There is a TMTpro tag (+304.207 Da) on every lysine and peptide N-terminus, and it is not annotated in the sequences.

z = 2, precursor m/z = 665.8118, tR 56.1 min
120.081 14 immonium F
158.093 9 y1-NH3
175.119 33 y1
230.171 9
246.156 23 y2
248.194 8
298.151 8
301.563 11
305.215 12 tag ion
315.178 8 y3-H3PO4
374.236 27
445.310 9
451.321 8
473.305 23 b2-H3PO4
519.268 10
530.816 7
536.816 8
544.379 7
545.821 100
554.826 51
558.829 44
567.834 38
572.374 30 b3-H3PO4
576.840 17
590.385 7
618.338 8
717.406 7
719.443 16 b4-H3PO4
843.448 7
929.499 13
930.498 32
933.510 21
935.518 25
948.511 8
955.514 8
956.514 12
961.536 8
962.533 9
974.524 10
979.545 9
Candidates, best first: {"S[+79.9663]VVFTS[+79.9663]AR": "65%", "S[+79.9663]VVFT[+79.9663]SAR": "30%"}
Neutral mass: 1329.609 Da

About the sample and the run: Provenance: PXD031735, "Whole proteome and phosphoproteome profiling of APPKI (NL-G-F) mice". The biological source of the sample is Mus musculus. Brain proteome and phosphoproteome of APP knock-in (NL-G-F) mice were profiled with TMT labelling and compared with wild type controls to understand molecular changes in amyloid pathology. The peptides come from proteins digested with trypsin. The instrument was Q Exactive HF, and the fragmentation method was HCD.